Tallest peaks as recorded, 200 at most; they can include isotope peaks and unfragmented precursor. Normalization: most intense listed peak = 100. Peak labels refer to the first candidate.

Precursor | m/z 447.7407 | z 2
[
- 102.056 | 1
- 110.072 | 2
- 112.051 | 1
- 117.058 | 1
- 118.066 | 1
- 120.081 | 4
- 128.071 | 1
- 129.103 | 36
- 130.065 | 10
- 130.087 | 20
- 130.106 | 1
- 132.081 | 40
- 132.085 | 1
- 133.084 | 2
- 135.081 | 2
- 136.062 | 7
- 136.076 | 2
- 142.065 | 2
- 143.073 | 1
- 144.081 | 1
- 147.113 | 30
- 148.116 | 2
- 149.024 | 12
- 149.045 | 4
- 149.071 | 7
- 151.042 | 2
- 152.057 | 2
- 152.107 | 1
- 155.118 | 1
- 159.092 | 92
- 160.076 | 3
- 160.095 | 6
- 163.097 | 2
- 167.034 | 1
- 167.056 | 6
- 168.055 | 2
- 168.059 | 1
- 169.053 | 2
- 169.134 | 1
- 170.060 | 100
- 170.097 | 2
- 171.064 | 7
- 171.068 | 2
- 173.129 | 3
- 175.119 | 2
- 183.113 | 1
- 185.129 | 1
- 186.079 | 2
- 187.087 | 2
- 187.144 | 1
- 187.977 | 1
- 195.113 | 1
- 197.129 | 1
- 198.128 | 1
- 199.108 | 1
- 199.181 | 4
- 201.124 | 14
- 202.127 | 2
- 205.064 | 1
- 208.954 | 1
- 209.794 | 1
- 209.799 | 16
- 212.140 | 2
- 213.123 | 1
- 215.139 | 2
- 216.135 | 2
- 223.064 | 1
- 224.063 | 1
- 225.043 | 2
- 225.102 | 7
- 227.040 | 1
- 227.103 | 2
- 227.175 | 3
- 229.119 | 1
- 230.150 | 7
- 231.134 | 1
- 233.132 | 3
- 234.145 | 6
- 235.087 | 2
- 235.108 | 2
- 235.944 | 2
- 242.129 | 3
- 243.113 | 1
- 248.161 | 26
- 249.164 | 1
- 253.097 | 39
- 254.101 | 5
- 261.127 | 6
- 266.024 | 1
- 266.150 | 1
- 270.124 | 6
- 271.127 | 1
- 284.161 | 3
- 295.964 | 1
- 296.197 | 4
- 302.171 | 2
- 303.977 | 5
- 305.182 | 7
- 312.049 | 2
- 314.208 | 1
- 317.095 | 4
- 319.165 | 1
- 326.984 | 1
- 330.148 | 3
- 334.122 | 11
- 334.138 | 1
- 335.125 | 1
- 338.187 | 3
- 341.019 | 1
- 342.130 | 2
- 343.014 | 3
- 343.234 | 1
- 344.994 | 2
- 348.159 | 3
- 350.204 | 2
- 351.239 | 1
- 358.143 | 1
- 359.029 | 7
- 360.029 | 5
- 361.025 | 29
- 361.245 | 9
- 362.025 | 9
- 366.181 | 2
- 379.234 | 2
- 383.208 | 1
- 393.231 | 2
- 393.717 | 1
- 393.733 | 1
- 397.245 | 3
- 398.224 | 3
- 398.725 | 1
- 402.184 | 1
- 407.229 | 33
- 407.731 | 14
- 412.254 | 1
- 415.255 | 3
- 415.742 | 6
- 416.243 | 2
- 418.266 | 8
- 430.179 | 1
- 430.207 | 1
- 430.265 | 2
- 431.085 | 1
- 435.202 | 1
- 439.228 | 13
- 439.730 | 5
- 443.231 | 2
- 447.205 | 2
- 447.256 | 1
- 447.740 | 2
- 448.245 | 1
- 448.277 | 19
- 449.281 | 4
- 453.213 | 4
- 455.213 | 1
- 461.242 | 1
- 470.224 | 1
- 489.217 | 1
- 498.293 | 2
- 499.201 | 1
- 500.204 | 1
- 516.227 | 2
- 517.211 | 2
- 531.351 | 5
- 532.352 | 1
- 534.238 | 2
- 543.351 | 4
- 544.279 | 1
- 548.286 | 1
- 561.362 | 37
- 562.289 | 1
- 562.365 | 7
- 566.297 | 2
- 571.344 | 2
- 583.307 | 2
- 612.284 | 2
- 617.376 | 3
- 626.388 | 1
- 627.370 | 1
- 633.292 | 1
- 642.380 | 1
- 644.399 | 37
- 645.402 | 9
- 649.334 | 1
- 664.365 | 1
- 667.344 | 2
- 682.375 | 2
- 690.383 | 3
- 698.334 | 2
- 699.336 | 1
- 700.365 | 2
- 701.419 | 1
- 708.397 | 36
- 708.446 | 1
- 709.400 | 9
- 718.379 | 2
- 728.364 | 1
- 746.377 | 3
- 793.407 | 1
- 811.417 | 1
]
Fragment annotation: y(1) (147.113) | y(2) (248.161) | y(3) (361.245) | y(5) (561.362) | y(6) (708.397) | b(2) (334.122) | b(4) (534.238) | y(1)-H2O (129.103) | y(1)-NH3 (130.087) | y(2)-H2O (230.150) | y(2)-NH3 (231.134) | y(3)-H2O (343.234) | y(4)-H2O (430.265) | y(5)-H2O (543.351) | y(6)-CH4SO (644.399) | y(6)-H2O (690.383) | b(2)-CH4SO (270.124) | b(3)-CH4SO (383.208) | b(4)-H2O (516.227) | precursor-CH4SO^2 (415.742) | precursor-NH3^2 (439.228) | precursor^2 (447.740) | int. SLT-H2O (284.161) | int. LSL-H2O (296.197) | int. SLT (302.171) | int. LSL (314.208) | int. M(ox)LS-H2O (330.148) | int. M(ox)LS (348.159) | int. LSLT (415.255) | int. M(ox)LSL (461.242) | imm. W (159.092) | y(1)-H2O M+1 (130.106) | y(1) M+1 (148.116) | imm. W M+1 (160.095) | y(2) M+1 (249.164) | b(2)-CH4SO M+1 (271.127) | b(2) M+1 (335.125) | precursor-CH4SO^2 M+1 (416.243) | precursor-NH3^2 M+1 (439.730) | precursor^2 M+1 (448.245) | y(5) M+1 (562.365) | y(6)-CH4SO M+1 (645.402) | y(6) M+1 (709.400)
Peptide: WM(ox)LSLTK
Match probability: 0.99
Runners-up: none
Calculated mass: 893.4681 Da | Mass error: -1.4 ppm | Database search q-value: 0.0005 | Organism: Mus musculus | Stretches of unproven order: L3-S4

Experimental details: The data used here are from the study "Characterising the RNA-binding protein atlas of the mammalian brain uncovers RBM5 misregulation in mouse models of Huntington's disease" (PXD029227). Sample: Mus musculus. Sample details: material: brain hemisphere dissociated cells; genotype: wild type (R6/2 littermate); treatment: UV cross-linked (254 nm); extract: oligo(dT) pull-down of RNA-bound peptides; method: Q Exactive HF, C18 nanoLC, DDA. Cleavage enzyme: trypsin. Fragmentation was done with HCD.